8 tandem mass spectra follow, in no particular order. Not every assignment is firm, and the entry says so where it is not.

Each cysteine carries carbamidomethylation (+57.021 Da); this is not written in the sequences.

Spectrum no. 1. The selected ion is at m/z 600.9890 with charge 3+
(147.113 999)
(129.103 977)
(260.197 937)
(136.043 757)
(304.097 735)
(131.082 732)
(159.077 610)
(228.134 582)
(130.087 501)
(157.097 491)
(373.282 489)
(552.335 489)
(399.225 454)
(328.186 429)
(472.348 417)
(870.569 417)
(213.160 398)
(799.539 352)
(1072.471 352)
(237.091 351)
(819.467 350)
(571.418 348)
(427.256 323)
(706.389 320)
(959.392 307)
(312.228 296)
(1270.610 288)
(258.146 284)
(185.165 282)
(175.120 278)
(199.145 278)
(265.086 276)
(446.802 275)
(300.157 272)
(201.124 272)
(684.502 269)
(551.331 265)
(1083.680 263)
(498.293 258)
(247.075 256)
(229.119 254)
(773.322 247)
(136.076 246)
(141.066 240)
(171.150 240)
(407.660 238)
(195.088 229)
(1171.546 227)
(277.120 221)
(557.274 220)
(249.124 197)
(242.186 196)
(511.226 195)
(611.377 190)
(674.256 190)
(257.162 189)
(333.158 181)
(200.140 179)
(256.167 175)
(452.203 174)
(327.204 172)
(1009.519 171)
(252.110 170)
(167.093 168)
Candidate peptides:
#1 GTM[Dioxidation]TTGHNVADLVVILK | 0.90
Ion assignments: 129.103 y1-H2O+ | 130.087 y1-NH3+ | 131.082 a2+ | 141.066 b2-H2O+ | 147.113 y1+ | 159.077 b2+ | 242.186 y2-H2O+ | 260.197 y2+ | 300.157 internal ADL | 304.097 b3-H2O+ | 312.228 internal LVV | 328.186 internal DLV | 373.282 y3+ | 399.225 internal VADL | 407.660 b8-H2O++ | 427.256 internal DLVV | 472.348 y4+ | 571.418 y5+ | 684.502 y6+ | 870.569 y8+ | 1083.680 y10+

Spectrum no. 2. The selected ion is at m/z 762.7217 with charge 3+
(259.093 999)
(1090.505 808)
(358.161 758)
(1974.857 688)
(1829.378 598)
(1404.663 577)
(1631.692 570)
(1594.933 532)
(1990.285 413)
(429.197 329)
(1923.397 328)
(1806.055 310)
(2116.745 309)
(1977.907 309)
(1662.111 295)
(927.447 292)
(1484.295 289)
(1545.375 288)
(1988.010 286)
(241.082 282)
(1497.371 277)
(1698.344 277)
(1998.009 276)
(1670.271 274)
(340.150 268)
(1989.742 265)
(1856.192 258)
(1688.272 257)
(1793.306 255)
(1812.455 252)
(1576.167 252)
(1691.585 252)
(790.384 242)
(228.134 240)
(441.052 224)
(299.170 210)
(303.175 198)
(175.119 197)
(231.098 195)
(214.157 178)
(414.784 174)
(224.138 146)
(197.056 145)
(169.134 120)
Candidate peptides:
#1 [Acetyl]-TDVAVQIISNIYHNFPEQR | 0.85
#2 none of these | 0.15
Ion assignments: 175.119 y1+ | 231.098 a2+ | 241.082 b2-H2O+ | 259.093 b2+ | 299.170 internal AVQ | 303.175 y2+ | 340.150 b3-H2O+ | 358.161 b3+ | 429.197 b4+ | 790.384 y6+ | 927.447 y7+ | 1090.505 y8+ | 1404.663 y11+

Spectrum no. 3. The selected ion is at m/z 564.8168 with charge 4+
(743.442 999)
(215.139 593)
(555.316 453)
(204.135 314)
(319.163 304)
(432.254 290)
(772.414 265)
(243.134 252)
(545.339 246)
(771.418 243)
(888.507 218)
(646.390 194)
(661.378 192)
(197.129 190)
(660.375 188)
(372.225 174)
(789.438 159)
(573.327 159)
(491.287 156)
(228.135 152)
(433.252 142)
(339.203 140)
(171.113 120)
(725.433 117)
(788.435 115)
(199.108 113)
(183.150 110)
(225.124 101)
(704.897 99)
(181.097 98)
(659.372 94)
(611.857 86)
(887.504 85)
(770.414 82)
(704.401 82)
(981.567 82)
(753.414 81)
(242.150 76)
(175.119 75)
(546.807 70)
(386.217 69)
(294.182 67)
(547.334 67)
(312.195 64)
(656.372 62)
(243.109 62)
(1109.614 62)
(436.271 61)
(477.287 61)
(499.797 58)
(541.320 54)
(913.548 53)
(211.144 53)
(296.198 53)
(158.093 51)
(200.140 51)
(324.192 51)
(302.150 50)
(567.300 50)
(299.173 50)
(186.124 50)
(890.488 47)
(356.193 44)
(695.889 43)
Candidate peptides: no peptide assigned

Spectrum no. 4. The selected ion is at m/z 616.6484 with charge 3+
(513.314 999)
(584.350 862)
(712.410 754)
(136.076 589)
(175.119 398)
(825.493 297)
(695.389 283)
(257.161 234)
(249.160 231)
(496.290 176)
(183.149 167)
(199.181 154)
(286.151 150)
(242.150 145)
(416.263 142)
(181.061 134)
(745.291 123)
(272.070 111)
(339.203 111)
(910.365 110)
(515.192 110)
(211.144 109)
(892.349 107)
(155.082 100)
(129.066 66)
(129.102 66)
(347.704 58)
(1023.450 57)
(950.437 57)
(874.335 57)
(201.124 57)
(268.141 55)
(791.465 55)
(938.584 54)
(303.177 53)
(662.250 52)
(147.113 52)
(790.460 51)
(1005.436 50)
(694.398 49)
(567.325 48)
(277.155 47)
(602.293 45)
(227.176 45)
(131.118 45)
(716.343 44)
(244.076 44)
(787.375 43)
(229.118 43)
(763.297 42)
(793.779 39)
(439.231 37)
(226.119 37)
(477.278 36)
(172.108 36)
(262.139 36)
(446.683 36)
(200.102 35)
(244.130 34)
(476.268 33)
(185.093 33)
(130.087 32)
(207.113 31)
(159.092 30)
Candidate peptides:
#1 [Acetyl]-SCKDETFLLQAPLQR | 0.90
Ion assignments: 172.108 internal QA-CO | 175.119 y1+ | 183.149 internal PL-CO | 199.181 internal LL-CO | 200.102 internal QA | 211.144 internal PL | 227.176 internal LL | 242.150 internal LQ | 244.130 internal KD | 257.161 y4++ | 272.070 b2-H2O+ | 286.151 y2-NH3+ | 303.177 y2+ | 339.203 internal PLQ | 416.263 y3+ | 446.683 b7-H2O++ | 496.290 y4-NH3+ | 513.314 y4+ | 515.192 b4-H2O+ | 567.325 y5-NH3+ | 584.350 y5+ | 662.250 b5+ | 695.389 y6-NH3+ | 712.410 y6+ | 745.291 b6-H2O+ | 763.297 b6+ | 825.493 y7+ | 892.349 b7-H2O+ | 910.365 b7+ | 938.584 y8+ | 1005.436 b8-H2O+ | 1023.450 b8+

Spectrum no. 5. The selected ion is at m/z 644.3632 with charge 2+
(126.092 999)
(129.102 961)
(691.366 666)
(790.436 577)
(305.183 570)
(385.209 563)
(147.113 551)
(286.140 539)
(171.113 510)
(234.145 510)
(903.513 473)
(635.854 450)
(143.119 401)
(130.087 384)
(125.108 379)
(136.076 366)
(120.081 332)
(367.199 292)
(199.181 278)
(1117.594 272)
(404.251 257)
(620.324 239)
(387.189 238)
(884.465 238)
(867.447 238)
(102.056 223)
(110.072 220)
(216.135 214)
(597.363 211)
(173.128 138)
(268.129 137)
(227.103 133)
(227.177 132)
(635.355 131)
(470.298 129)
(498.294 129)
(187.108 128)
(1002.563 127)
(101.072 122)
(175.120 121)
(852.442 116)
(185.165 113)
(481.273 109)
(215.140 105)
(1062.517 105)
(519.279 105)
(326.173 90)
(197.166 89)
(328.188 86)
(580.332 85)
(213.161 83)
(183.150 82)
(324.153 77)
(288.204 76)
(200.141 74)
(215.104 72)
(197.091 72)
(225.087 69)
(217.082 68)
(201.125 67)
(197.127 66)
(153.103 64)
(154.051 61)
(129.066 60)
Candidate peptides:
#1 [Acetyl]-KDVLVATDVASK | 0.90
Ion assignments: 129.102 y1-H2O+ | 130.087 y1-NH3+ | 143.119 a1+ | 147.113 y1+ | 171.113 b1+ | 185.165 internal VL-CO | 187.108 internal DV-CO | 213.161 internal VL | 215.104 internal DV | 216.135 y2-H2O+ | 217.082 internal TD | 234.145 y2+ | 268.129 b2-H2O+ | 286.140 b2+ | 305.183 y3+ | 328.188 internal DVL | 367.199 b3-H2O+ | 385.209 b3+ | 387.189 internal VATD | 404.251 y4+ | 470.298 a4+ | 481.273 b4-NH3+ | 498.294 b4+ | 519.279 y5+ | 580.332 b5-NH3+ | 597.363 b5+ | 620.324 y6+ | 635.355 parent-H2O++ | 635.854 parent-NH3++ | 691.366 y7+ | 790.436 y8+ | 867.447 b8-NH3+ | 884.465 b8+ | 903.513 y9+

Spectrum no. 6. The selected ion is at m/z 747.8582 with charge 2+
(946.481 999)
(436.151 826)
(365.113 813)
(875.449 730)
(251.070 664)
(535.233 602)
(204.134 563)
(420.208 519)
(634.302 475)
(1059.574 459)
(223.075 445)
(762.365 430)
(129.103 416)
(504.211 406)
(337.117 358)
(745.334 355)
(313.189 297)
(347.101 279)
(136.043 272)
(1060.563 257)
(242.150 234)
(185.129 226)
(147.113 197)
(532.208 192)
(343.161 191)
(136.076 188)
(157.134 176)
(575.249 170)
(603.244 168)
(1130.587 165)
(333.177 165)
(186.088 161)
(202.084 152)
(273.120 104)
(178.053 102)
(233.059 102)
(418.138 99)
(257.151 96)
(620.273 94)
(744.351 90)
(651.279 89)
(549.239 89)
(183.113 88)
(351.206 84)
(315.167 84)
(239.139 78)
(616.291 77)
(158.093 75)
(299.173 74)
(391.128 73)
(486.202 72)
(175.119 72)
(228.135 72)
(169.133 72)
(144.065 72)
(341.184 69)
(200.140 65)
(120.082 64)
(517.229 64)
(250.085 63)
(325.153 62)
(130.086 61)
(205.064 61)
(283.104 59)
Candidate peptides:
#1 M[Dioxidation]SNALAIQVDSEGK | 0.90
Ion assignments: 129.103 y1-H2O+ | 130.086 y1-NH3+ | 136.043 a1+ | 147.113 y1+ | 157.134 internal AL-CO | 158.093 internal NA-CO | 185.129 internal AL | 186.088 internal NA | 200.140 internal QV-CO | 202.084 internal SN | 204.134 y2+ | 223.075 a2+ | 228.135 internal QV | 233.059 b2-H2O+ | 242.150 internal IQ | 251.070 b2+ | 273.120 internal SNA | 299.173 internal NAL | 313.189 internal AIQ | 315.167 y3-H2O+ | 333.177 y3+ | 337.117 a3+ | 343.161 internal QVD | 347.101 b3-H2O+ | 365.113 b3+ | 418.138 b4-H2O+ | 420.208 y4+ | 436.151 b4+ | 517.229 y5-H2O+ | 532.208 b5-NH3+ | 535.233 y5+ | 549.239 b5+ | 603.244 b6-NH3+ | 616.291 y6-H2O+ | 620.273 b6+ | 634.302 y6+ | 744.351 y7-H2O+ | 745.334 y7-NH3+ | 762.365 y7+ | 875.449 y8+ | 946.481 y9+ | 1059.574 y10+ | 1130.587 y11+

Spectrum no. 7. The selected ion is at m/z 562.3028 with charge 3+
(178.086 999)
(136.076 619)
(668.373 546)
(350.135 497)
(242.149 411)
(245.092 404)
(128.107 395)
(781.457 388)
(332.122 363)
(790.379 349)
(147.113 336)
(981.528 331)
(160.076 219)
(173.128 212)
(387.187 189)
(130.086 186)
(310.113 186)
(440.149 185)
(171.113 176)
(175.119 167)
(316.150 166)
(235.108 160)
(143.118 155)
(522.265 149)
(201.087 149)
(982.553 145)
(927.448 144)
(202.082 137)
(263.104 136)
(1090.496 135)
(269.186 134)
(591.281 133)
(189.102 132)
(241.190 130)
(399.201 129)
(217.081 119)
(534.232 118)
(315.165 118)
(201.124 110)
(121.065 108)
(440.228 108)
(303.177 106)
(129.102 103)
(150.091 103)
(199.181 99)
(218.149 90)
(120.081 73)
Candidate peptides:
#1 [Acetyl]-YGSIAGLAELGHDVIK | 0.40
#2 none of these | 0.60
Ion assignments: 129.102 y1-H2O+ | 130.086 y1-NH3+ | 136.076 imm. Y | 143.118 internal GL-CO | 147.113 y1+ | 171.113 internal GL | 173.128 internal SI-CO | 178.086 a1+ | 201.087 internal AE | 201.124 internal SI | 235.108 a2+ | 242.149 internal IAG | 245.092 b2-H2O+ | 263.104 b2+ | 310.113 internal GHD | 332.122 b3-H2O+ | 350.135 b3+ | 591.281 b6+ | 668.373 y6+ | 781.457 y7+ | 981.528 y9+

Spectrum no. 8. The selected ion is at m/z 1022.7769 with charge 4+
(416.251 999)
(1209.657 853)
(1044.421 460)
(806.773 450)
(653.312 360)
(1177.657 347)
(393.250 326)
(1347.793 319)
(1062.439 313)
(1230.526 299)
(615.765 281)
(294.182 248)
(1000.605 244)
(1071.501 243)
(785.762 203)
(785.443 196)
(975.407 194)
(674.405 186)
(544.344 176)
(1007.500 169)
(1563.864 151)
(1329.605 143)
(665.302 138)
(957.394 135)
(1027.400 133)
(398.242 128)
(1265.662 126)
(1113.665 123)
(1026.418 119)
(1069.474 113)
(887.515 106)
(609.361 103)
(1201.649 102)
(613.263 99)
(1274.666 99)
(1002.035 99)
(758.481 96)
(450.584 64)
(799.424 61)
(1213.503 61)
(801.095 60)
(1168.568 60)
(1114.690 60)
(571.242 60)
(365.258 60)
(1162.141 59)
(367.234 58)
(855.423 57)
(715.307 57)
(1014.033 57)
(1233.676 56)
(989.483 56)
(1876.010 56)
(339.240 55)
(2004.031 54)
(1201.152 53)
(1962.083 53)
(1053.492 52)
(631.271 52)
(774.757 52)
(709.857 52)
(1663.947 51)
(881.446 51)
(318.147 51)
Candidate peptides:
#1 [Acetyl]-AFGPSETNESPAVVLEPPVVSM[Oxidation]EVSEPHILETLKPATK | 0.25
#2 none of these | 0.75
Ion assignments: 294.182 internal PPV | 318.147 b3+ | 339.240 internal LKP | 367.234 internal PAVV | 393.250 internal PPVV | 398.242 y4-H2O+ | 416.251 y4+ | 544.344 y5+ | 609.361 internal PAVVLE | 613.263 b6-H2O+ | 631.271 b6+ | 674.405 y12++ | 758.481 y7+ | 806.773 y22+++ | 887.515 y8+ | 957.394 b9-H2O+ | 975.407 b9+ | 1000.605 y9+ | 1044.421 b10-H2O+ | 1062.439 b10+ | 1177.657 y22-CH4SO++ | 1201.152 y22-NH3++ | 1201.649 y22-NH3++ isotope | 1209.657 y22++ | 1213.503 b12-NH3+ | 1230.526 b12+ | 1265.662 y23-NH3++ | 1329.605 b13+ | 1347.793 y12+ | 1563.864 y14+

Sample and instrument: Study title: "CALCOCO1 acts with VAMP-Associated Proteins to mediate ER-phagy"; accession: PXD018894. Source species: Homo sapiens. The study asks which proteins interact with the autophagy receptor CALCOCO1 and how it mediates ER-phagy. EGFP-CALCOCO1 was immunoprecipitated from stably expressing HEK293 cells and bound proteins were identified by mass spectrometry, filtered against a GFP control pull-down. Sample details: strain: Flp-In T-REx HEK293; material: cell lysate; genotype: stable expression of EGFP-CALCOCO1; treatment: bait: EGFP-CALCOCO1; extract: GFP immunoprecipitate. Protease for the digest: trypsin. Spectra were recorded on Q Exactive using HCD fragmentation.